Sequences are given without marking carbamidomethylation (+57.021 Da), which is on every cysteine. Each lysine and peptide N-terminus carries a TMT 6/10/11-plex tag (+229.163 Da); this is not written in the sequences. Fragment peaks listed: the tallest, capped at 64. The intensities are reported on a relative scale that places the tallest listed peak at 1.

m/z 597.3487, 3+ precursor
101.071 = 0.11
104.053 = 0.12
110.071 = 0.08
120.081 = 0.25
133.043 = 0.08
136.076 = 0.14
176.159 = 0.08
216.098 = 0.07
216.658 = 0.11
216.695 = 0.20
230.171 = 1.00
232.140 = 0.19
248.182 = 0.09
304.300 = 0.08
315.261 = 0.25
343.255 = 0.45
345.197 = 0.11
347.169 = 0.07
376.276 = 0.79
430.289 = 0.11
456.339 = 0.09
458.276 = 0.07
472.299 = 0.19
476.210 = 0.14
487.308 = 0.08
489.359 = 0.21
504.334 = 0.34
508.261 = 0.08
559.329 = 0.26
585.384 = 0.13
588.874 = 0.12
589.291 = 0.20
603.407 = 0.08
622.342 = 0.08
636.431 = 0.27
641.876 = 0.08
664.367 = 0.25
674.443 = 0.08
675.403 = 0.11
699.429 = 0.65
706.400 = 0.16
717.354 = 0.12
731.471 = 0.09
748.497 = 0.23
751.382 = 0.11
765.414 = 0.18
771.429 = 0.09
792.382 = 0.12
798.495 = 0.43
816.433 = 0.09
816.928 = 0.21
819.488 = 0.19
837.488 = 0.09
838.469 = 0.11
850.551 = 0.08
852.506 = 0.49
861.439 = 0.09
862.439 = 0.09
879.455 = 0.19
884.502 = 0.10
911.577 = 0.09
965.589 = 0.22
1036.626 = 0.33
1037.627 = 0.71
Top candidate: IEINVLNTCQK - firm
Mods: only the fixed ones | Formula: C72[13C]8H138N18[15N]2O23S | Backbone bonds with an ion: 10 of 10 | Measured neutral mass: 1789.024 Da
Fragment annotation:
376.276: y1 +K
504.334: y2 +Q
664.367: y3 +C
765.414: y4 +T
879.455: y5 +N
343.255: b1 +I
472.299: b2 +E
585.384: b3 +I
699.429: b4 +N
798.495: b5 +V
911.577: b6 +L
487.308: y2-NH3
861.439: y5-H2O
862.439: y5-NH3
315.261: a1
101.071: imm(Q)
133.043: imm(C(cam))
230.171: cleaved tag

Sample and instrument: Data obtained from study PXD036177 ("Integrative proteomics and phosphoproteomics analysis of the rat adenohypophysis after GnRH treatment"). Species sampled: Rattus norvegicus. Experimental condition: material: adenohypophysis; multiplexed conditions: negative control and GnRH (gonadorelin) treated. Digested with trypsin. Precursors were fragmented using HCD; instrument: Q Exactive HF.